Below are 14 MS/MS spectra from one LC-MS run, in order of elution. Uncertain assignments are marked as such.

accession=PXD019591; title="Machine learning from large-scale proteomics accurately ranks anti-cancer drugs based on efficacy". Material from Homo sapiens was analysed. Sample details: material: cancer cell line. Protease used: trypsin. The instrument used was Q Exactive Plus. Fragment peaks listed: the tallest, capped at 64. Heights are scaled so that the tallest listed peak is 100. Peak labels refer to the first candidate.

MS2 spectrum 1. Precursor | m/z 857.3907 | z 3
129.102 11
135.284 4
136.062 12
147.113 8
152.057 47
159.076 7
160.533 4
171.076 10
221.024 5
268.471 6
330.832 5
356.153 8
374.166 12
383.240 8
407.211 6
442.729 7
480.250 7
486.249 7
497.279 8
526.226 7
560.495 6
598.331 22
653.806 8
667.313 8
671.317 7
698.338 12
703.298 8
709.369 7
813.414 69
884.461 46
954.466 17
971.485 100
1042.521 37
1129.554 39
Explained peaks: y1-H2O = 129.10, y1 = 147.11, y13²⁺ = 703.30, b9 = 884.46, b10 = 971.49
Sequences that fit:
* APPPLSFSSSPPS(+79.97)PASSVS(+79.97)LNQGAK [outside chance]
* APPPLSFSSSPPSPASS(+79.97)VS(+79.97)LNQGAK [outside chance]
* APPPLSFSSSPPSPAS(+79.97)SVS(+79.97)LNQGAK [outside chance]
Observed mass: 2569.150 Da

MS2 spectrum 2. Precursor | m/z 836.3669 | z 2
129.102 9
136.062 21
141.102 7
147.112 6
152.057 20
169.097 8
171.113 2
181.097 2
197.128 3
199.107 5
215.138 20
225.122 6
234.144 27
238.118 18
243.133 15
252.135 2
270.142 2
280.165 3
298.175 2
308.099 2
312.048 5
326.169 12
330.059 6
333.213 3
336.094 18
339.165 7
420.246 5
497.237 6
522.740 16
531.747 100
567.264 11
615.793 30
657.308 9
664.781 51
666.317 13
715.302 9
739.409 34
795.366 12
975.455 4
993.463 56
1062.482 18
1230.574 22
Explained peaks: y1-H2O = 129.10, internal PA-CO = 141.10, y1 = 147.11, internal PA = 169.10, internal TP-CO = 171.11, internal TP-H2O = 181.10, internal TP = 199.11, a2 = 215.14, b2-H2O = 225.12, y2 = 234.14, b2 = 243.13, internal TPA-H2O = 252.14, internal TPA = 270.14, b3-H2O = 326.17, y3 = 333.21, internal PAS(+79.97) = 336.09, y4 = 420.25, y9²⁺ = 497.24, y10-H3PO4²⁺ = 531.75, y11-H3PO4²⁺ = 567.26, y12-H3PO4²⁺ = 615.79, y12²⁺ = 664.78, y13-H3PO4²⁺ = 666.32, y13²⁺ = 715.30, y7 = 795.37, y9-H2O = 975.46, y9 = 993.46, y10-H3PO4 = 1062.48, y12-H3PO4 = 1230.57
Sequences that fit:
* ELTPAS(+79.97)PTC(+57.02)TNSVSK [secure]
Matched intensity: 77%; Cleavages seen: 8 of 14; Taxon: Homo sapiens; Observed mass: 1670.719 Da

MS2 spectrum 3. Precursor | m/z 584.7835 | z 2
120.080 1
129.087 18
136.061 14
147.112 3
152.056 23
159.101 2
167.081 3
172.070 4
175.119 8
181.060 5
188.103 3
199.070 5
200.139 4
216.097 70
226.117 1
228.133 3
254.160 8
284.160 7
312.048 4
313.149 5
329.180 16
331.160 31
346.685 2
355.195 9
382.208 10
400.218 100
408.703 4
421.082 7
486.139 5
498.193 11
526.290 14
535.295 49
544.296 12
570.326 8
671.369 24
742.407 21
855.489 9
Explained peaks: y1 = 147.11, a2 = 188.10, b2-NH3 = 199.07, internal NL-CO = 200.14, b2 = 216.10, internal NL = 228.13, b3 = 329.18, internal GIPS = 355.20, b4-H2O = 382.21, b4 = 400.22, y4 = 498.19, y6-H3PO4 = 570.33, b7 = 671.37, y8-H3PO4 = 742.41, y9-H3PO4 = 855.49
Sequences that fit:
* TNLATGIPSS(+79.97)K [uncertain]
* TNLATGIPS(+79.97)SK [uncertain]
Taxon: Homo sapiens; Observed mass: 1167.552 Da

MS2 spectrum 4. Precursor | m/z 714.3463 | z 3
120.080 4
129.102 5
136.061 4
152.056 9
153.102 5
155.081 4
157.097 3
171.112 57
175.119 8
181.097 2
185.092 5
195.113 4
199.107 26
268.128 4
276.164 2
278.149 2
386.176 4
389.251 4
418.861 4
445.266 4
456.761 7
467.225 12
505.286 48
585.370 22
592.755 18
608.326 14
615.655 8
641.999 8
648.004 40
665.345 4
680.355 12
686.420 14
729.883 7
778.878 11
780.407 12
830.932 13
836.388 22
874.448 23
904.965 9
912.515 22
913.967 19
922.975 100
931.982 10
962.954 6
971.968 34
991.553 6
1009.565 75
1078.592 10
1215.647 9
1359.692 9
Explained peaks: internal VG-CO = 129.10, internal VG = 157.10, a2 = 171.11, y1 = 175.12, b2-H2O = 181.10, internal PS = 185.09, internal PP = 195.11, b2 = 199.11, y2 = 276.16, b3-H2O = 278.15, y3 = 389.25, y8²⁺ = 456.76, y9²⁺ = 505.29, y5 = 585.37, y11-H3PO4²⁺ = 608.33, y13-H3PO4²⁺ = 680.36, y6 = 686.42, y14-H3PO4²⁺ = 729.88, y14²⁺ = 778.88, y15-H3PO4²⁺ = 780.41, y16-H3PO4²⁺ = 830.93, y17-H3PO4²⁺ = 874.45, y8 = 912.52, y18-H3PO4²⁺ = 922.98, y18-H2O²⁺ = 962.95, y18²⁺ = 971.97, y9-H2O = 991.55, y9 = 1009.57, y10-H3PO4 = 1078.59, y11-H3PO4 = 1215.65, y13-H3PO4 = 1359.69
Sequences that fit:
* TPPSTTVGSHS(+79.97)PPETPVLTR [secure]
Matched intensity: 75%; Cleavages seen: 9 of 19; Taxon: Homo sapiens; Observed mass: 2140.017 Da

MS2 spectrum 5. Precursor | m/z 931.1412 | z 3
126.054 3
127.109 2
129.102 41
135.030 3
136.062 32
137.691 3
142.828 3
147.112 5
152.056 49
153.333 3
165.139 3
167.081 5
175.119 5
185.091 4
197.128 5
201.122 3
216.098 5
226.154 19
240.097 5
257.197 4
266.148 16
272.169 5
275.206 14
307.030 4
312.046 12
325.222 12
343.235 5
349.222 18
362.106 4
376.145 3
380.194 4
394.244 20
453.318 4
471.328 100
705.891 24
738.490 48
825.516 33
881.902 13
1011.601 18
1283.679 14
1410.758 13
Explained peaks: y1-H2O = 129.10, y1 = 147.11, internal PS-H2O = 167.08, internal PS = 185.09, internal PV = 197.13, internal QS = 216.10, b2 = 226.15, y2-H2O = 257.20, internal PPA = 266.15, y2 = 275.21, internal PVK = 325.22, b4 = 394.24, y4-H2O = 453.32, y4 = 471.33, y13²⁺ = 705.89, y7 = 738.49, y8 = 825.52, b17-H2O²⁺ = 881.90, y9 = 1011.60, b13-H3PO4 = 1283.68, y13 = 1410.76
Sequences that fit:
* KPPAPPSPVQSQS(+79.97)PSTNWSPAVPVKK [uncertain]
* KPPAPPS(+79.97)PVQSQSPSTNWSPAVPVKK [outside chance]
* KPPAPPSPVQS(+79.97)QSPSTNWSPAVPVKK [outside chance]
Taxon: Homo sapiens; Observed mass: 2790.402 Da

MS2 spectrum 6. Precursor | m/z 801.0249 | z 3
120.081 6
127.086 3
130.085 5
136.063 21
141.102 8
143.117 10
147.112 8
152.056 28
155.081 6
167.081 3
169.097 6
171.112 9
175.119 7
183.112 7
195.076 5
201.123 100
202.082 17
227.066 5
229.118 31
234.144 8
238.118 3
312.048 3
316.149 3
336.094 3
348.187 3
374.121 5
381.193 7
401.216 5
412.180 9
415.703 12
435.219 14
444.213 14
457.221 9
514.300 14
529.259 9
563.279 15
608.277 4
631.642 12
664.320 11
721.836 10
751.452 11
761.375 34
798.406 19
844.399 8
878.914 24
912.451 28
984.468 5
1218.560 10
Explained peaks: immonium F = 120.08, y1-NH3 = 130.09, y1 = 147.11, a2 = 201.12, internal SN = 202.08, b2 = 229.12, y2 = 234.14, b3 = 316.15, y3 = 348.19, y8²⁺ = 381.19, b4-H2O = 412.18, y9-H3PO4²⁺ = 415.70, y4 = 435.22, b5 = 529.26, y6 = 563.28, y7 = 664.32, y8 = 761.38, y17-H3PO4²⁺ = 844.40
Sequences that fit:
* DLSNVSNIHSSFATS(+79.97)PTGASNSK [probable]
Matched intensity: 50%; Cleavages seen: 10 of 22; Taxon: Homo sapiens; Observed mass: 2400.053 Da

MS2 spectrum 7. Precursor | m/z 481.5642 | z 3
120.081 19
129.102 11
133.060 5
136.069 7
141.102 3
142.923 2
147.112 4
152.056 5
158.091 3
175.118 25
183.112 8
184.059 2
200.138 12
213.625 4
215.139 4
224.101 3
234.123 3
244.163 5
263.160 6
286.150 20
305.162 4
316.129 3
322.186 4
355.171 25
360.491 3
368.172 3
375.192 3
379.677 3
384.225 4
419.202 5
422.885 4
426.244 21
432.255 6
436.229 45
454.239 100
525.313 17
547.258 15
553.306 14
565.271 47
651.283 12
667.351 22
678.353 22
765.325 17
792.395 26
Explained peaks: immonium F = 120.08, y1-NH3 = 158.09, y1 = 175.12, b2 = 286.15, y2-NH3 = 305.16, y2 = 322.19, b3-H3PO4 = 355.17, y3-NH3 = 419.20, y3 = 436.23, b4-H3PO4 = 454.24, y4-H2O = 547.26, b5-H3PO4 = 553.31, y4 = 565.27, b5 = 651.28, b6-H3PO4 = 667.35, y5 = 678.35, b6 = 765.33, y6 = 792.40
Sequences that fit:
* RES(+79.97)VVNLENFR [secure]
Matched intensity: 74%; Cleavages seen: 7 of 10; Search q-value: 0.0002; Taxon: Homo sapiens; Observed mass: 1441.671 Da

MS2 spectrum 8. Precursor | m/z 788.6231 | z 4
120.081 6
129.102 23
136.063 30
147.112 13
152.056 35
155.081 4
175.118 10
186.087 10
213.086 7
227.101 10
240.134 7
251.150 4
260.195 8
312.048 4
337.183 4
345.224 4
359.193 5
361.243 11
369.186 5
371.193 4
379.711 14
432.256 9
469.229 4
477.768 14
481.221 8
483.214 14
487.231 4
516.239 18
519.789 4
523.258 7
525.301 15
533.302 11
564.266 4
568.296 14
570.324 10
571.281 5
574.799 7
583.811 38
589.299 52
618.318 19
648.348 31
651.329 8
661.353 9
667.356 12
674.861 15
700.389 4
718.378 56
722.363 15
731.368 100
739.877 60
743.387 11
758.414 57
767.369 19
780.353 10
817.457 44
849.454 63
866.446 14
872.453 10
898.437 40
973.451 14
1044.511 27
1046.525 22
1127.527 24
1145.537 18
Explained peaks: y1-H2O = 129.10, y1 = 147.11, b2-NH3 = 240.13, b9²⁺ = 487.23, y5-CH4SO = 525.30, b11-H2O²⁺ = 564.27, b5 = 570.32, y5-H2O = 571.28, y5 = 589.30, y16-H3PO4²⁺ = 898.44, b9 = 973.45, b11-H2O = 1127.53, b11 = 1145.54
Sequences that fit:
* KQELANSSDATLPDRPLS(+79.97)PPLT(+79.97)APPTM(+15.99)K [probable]
Matched intensity: 20%; Cleavages seen: 5 of 27; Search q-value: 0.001; Taxon: Homo sapiens; Observed mass: 3150.463 Da

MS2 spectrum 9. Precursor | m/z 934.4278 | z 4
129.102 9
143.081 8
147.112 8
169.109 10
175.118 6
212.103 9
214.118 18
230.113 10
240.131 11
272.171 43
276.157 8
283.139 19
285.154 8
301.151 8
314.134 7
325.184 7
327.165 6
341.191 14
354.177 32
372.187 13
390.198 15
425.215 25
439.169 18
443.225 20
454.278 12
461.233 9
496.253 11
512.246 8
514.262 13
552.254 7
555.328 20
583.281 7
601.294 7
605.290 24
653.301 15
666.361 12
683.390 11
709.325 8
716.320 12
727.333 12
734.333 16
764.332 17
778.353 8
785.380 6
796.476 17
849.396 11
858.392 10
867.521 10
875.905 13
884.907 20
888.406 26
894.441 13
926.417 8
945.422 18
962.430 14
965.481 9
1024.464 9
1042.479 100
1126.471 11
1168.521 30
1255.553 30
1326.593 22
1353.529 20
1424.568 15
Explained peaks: y1 = 175.12, b2-H2O = 240.13, y2 = 272.17, internal TQA-H2O = 283.14, internal TQA = 301.15, internal EPS = 314.13, internal PVQ = 325.18, y3-H3PO4 = 341.19, y3 = 439.17, y4-H3PO4 = 454.28, y4 = 552.25, y5-H3PO4 = 555.33, y5 = 653.30, b6-H2O = 716.32, b6 = 734.33, y6-NH3 = 764.33, b15-H2O²⁺ = 849.40, b15²⁺ = 858.39, y16-H2O²⁺ = 888.41, y7 = 894.44, b8 = 962.43, y8 = 965.48
Sequences that fit:
* EKEPSYPMPVQETQAPESPGENSEQALQTLS(+79.97)PR [probable]
Matched intensity: 32%; Cleavages seen: 10 of 32; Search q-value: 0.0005; Taxon: Homo sapiens; Observed mass: 3733.682 Da

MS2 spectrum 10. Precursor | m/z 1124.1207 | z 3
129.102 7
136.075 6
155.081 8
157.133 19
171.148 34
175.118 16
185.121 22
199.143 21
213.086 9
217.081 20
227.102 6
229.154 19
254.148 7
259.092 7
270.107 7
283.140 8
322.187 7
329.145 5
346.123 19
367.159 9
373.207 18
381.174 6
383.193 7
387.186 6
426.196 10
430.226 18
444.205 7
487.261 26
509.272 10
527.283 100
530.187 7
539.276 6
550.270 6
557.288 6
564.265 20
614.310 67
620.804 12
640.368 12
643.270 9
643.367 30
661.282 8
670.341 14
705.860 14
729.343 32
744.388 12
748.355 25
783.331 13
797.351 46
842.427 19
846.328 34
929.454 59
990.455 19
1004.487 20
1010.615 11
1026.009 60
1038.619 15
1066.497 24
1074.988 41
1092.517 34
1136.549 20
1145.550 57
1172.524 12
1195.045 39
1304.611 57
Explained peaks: y1-H2O = 129.10, immonium Y = 136.08, a2 = 157.13, b3-H2O = 254.15, internal SEE = 346.12, y3 = 373.21, internal PGPE = 381.17, b4-H2O = 383.19, y4 = 430.23, y5-H2O = 509.27, y5 = 527.28, y6 = 614.31, b6-H2O = 643.27, b6 = 661.28, y7 = 729.34, y8 = 842.43, y9 = 929.45, y10 = 1092.52, b11-H2O = 1172.52, y12 = 1304.61
Sequences that fit:
* ALSEEMADTLEEGSAS(+79.97)PTS(+79.97)PDYSLDSPGPEK [outside chance]
* ALSEEMADT(+79.97)LEEGSASPTS(+79.97)PDYSLDSPGPEK [outside chance]
* ALSEEMADT(+79.97)LEEGSAS(+79.97)PTSPDYSLDSPGPEK [outside chance]
* ALSEEMADTLEEGS(+79.97)ASPTS(+79.97)PDYSLDSPGPEK [outside chance]
Observed mass: 3369.340 Da

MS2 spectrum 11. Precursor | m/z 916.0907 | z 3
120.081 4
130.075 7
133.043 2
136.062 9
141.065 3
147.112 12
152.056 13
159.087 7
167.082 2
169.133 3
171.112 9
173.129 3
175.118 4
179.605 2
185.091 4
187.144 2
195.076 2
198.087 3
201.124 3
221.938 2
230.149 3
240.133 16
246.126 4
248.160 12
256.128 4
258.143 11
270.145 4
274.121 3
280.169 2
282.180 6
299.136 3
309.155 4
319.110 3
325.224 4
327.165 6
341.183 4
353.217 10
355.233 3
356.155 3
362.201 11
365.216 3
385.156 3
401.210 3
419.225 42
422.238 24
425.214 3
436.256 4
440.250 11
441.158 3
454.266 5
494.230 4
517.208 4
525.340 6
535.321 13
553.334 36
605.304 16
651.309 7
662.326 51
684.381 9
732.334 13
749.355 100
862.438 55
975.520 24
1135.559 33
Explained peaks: immonium C(cam) = 133.04, y1 = 147.11, b2 = 171.11, internal SI-CO = 173.13, internal SI = 201.12, a3 = 230.15, b3-H2O = 240.13, internal C(+57.02)L-CO = 246.13, y2 = 248.16, b3 = 258.14, internal C(+57.02)L = 274.12, b4-H2O = 353.22, y3 = 362.20, y4-H2O = 401.21, y4 = 419.23, b5-H3PO4 = 440.25, internal PTSC(+57.02)A = 517.21, b6-H3PO4 = 553.33, y5 = 605.30, b6 = 651.31, y6 = 662.33, y7-NH3 = 732.33, y7 = 749.36, y8 = 862.44, y9 = 975.52, y10 = 1135.56
Sequences that fit:
* VASIS(+79.97)LPTSC(+57.02)ASAGTQC(+57.02)LISGWGNTK [probable]
* VAS(+79.97)ISLPTSC(+57.02)ASAGTQC(+57.02)LISGWGNTK [outside chance]
Matched intensity: 72%; Cleavages seen: 13 of 25; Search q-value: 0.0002; Taxon: Bos taurus; Observed mass: 2745.250 Da

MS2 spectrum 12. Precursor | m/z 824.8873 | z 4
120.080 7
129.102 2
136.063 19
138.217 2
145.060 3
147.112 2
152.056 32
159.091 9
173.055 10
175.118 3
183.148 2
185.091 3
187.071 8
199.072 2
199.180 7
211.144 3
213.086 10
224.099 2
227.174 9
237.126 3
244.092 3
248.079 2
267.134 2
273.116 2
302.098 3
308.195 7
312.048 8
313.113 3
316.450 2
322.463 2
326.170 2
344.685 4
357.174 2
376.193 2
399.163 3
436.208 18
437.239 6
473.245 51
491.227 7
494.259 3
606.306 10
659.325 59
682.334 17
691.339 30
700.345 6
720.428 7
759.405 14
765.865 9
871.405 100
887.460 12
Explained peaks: internal GS = 145.06, immonium W = 159.09, y1 = 175.12, internal LP-CO = 183.15, internal PS = 185.09, internal EG = 187.07, a2 = 199.18, internal LP = 211.14, internal PD = 213.09, b2 = 227.17, y5²⁺ = 237.13, internal GEG = 244.09, internal LPP = 308.20, internal LGEG = 357.17, y4 = 376.19, internal PDW = 399.16, y8²⁺ = 436.21, internal PPLE = 437.24, y5 = 473.25, y9-H2O²⁺ = 491.23, internal PPLEG = 494.26, y6 = 659.33, b7 = 720.43, y8 = 871.41
Sequences that fit:
* ILPPLEGPPAQAS(+79.97)PSSTMLGEGSQPDWPGGSR [outside chance]
* ILPPLEGPPAQASPSSTMLGEGS(+79.97)QPDWPGGSR [outside chance]
* ILPPLEGPPAQASPS(+79.97)STMLGEGSQPDWPGGSR [outside chance]
Observed mass: 3295.520 Da

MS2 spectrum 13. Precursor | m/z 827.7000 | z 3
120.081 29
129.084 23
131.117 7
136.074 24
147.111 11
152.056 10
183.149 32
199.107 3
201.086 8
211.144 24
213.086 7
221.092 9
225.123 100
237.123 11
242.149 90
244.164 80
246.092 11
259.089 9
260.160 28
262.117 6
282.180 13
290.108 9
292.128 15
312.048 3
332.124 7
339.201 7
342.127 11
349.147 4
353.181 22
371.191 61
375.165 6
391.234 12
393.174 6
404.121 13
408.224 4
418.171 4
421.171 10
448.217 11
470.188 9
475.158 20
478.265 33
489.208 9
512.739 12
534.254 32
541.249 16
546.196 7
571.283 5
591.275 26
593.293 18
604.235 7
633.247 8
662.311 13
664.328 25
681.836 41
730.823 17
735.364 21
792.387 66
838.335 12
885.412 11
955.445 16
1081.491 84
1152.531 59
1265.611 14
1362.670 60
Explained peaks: immonium F = 120.08, immonium Y = 136.07, y1 = 147.11, internal PL-CO = 183.15, internal TP = 199.11, internal AE = 201.09, internal PL = 211.14, internal YG = 221.09, b2-H2O = 225.12, internal LQ = 242.15, y2 = 244.16, internal EE = 259.09, internal PLA = 282.18, internal QY = 292.13, internal PLAG = 339.20, internal QYG = 349.15, b3-H2O = 353.18, b3 = 371.19, y3 = 391.23, internal YGAE = 421.17, y4 = 478.27, y10-H3PO4²⁺ = 512.74, b4 = 534.25, y11-H3PO4²⁺ = 541.25, b5 = 591.28, y5 = 593.29, b6 = 662.31, y6 = 664.33, y14-H3PO4²⁺ = 681.84, y14²⁺ = 730.82, y7 = 735.36, y8 = 792.39, y9 = 955.45, y11-H3PO4 = 1081.49, y12-H3PO4 = 1152.53, y13-H3PO4 = 1265.61, y14-H3PO4 = 1362.67
Sequences that fit:
* (+42.01)-SLQYGAEETPLAGS(+79.97)YGAADSFPK [secure]
Matched intensity: 81%; Cleavages seen: 14 of 22; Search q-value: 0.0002; Taxon: Homo sapiens; Observed mass: 2480.078 Da

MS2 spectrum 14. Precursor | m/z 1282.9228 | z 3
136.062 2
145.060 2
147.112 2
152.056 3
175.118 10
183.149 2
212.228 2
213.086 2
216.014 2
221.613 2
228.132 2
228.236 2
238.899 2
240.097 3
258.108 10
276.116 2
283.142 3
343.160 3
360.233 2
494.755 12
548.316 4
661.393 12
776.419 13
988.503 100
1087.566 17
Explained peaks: y1 = 175.12, internal PD = 213.09, internal VQ = 228.13, b3-H2O = 258.11, b3 = 276.12, internal NDL = 343.16, y3 = 360.23, y9²⁺ = 494.76, y5 = 548.32, y6 = 661.39, y7 = 776.42, y9 = 988.50, y10 = 1087.57
Sequences that fit:
* SSTMNDLVQSMVLAGQWTGS(+79.97)TENLEVPDDISTGKR [outside chance]
* SSTMNDLVQS(+79.97)MVLAGQWTGSTENLEVPDDISTGKR [outside chance]
* SSTMNDLVQSMVLAGQWTGST(+79.97)ENLEVPDDISTGKR [outside chance]
* SSTMNDLVQSMVLAGQWT(+79.97)GSTENLEVPDDISTGKR [outside chance]
Observed mass: 3845.747 Da